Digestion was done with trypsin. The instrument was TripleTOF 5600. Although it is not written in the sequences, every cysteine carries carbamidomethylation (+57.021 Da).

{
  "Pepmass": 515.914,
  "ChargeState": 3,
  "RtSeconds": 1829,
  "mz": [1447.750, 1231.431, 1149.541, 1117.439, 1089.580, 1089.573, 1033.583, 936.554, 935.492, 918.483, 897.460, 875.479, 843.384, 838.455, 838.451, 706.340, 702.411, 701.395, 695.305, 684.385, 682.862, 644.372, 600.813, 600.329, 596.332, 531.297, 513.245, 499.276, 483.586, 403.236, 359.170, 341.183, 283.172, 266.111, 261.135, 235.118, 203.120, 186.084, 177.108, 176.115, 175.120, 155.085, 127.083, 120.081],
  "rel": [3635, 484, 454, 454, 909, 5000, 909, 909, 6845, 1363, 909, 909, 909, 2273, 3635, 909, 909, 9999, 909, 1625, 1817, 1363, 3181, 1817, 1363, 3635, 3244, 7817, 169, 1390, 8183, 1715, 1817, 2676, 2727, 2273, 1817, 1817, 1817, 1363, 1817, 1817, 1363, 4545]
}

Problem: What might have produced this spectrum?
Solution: T[+79.9663]FQGPPHGIQVER
Est. probability: 0.99

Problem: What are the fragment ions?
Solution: y6 at 701.395 | b3-98 at 359.170 | y8 at 935.492 | imm(F) at 120.081 | y4 at 531.297 | b5-98 at 513.245 | y11-17^2+ at 600.813 | internal PH at 235.118 | y7 at 838.455 | y1 at 175.120 | y11-18^2+ at 600.329 | y12^2+ at 682.862 | y3 at 403.236 | y5 at 644.372 | y8-17 at 918.483 | y10 at 1089.580

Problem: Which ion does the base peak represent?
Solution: The annotation at m/z 701.395 is y6, which stands for the last 6 residues (GIQVER), charge 1+.

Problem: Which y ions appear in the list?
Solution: y1, y3, y4, y5, y6, y7, y8, y10 and y12.

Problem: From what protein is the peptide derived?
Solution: Ribulose bisphosphate carboxylase large chain (rbcL, O03042), residues 147 to 159 (other genes whose proteins hold it: 1).

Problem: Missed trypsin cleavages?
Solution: None were missed.